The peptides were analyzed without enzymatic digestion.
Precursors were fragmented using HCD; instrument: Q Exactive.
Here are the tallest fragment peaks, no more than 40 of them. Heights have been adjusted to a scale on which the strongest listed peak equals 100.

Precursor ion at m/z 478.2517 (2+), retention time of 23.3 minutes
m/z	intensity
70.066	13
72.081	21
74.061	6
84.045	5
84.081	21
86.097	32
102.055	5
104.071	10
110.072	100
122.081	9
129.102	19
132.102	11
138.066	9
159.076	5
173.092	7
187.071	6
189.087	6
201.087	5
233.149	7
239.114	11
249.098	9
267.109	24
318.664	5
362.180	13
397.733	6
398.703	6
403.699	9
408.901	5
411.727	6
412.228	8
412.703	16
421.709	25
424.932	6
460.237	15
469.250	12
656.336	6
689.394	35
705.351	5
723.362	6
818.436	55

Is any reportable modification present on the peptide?
No, nothing to report.

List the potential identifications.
{"HENRVSTL": "almost certain"}

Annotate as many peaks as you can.
72.081 (imm. V), 74.061 (imm. T), 84.045 (imm. E-H2O), 86.097 (imm. L/I), 102.055 (imm. E), 110.072 (imm. H), 132.102 (y1), 189.087 (ST internal), 233.149 (y2), 239.114 (a2), 249.098 (b2-H2O), 267.109 (b2), 318.664 (b5 2+), 362.180 (b6 2+), 403.699 (b7-H2O 2+), 412.703 (b7 2+), 469.250 (prec-H2O 2+), 689.394 (y6), 818.436 (y7)